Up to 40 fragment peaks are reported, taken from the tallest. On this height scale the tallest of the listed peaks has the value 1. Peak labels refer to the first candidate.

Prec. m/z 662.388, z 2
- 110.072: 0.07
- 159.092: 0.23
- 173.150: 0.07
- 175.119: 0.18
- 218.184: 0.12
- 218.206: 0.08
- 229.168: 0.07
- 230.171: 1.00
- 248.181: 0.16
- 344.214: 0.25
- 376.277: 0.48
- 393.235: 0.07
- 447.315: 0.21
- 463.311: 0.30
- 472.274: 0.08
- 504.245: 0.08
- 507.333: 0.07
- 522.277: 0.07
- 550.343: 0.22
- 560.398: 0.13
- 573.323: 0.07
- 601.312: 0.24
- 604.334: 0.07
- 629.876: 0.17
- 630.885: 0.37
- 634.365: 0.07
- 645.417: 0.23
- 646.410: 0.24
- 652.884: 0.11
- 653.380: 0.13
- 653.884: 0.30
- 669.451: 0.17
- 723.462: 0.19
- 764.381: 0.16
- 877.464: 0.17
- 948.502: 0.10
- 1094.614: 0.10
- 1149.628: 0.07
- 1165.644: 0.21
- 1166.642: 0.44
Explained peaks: cleaved tag = 230.171, b1 = 344.214, y1 = 376.277, y2 = 447.315, b2 = 472.274, y3 = 560.398, a3 = 573.323, b3 = 601.312, p-H2O++ = 653.380, p-NH3++ = 653.884, y4 = 723.462, b4 = 764.381, b5 = 877.464, b6 = 948.502
Candidate: (tmt)-NQEYIAK(tmt)
Match probability: 99%
Mods: a TMT 6/10/11-plex tag on the N-terminus and a TMT 6/10/11-plex tag on K7 | Calculated mass: 1322.7600 Da | Backbone bonds with an ion: 6 of 6 | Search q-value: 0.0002 | Stretches of unproven order: none

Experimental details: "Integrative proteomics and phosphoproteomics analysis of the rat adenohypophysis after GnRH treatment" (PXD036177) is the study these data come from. Material from Rattus norvegicus was analysed. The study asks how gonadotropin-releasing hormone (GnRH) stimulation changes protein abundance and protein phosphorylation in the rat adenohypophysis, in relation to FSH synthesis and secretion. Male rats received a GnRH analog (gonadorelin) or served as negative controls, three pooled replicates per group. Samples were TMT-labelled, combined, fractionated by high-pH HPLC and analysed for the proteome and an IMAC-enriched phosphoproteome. Sample details: material: adenohypophysis; multiplexed conditions: negative control and GnRH (gonadorelin) treated. For digestion, trypsin was used. Mass spectrometer Q Exactive HF, fragmentation HCD.